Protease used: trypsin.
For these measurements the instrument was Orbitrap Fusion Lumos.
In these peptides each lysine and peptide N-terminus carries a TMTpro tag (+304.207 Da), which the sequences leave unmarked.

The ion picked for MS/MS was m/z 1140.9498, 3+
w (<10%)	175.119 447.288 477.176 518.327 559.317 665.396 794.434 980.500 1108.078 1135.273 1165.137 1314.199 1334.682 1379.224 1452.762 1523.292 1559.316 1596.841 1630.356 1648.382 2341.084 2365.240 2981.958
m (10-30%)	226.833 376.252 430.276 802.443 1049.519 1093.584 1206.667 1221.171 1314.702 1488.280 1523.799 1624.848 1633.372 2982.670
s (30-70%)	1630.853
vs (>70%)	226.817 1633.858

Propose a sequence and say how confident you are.
AAAFEGELIPASQIDRLATLPTYEEAIAR
Confidence: 99%
Close rivals: none

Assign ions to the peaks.
1523.799 -> y28++ iso1, 802.443 -> y14++, 1314.702 -> y24++ iso1, 1206.667 -> b9, 376.252 -> b1, 430.276 -> y4, 1049.519 -> y9, 1221.171 -> y22++, 1093.584 -> b8, 1314.199 -> y24++, 794.434 -> b5, 518.327 -> b3, 1523.292 -> y28++, 447.288 -> b2, 1135.273 -> prec-NH3+++, 1108.078 -> y20++, 175.119 -> y1, 559.317 -> y5, 665.396 -> b4, 1334.682 -> y12, 980.500 -> b7

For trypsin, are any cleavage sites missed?
1 altogether: after R16.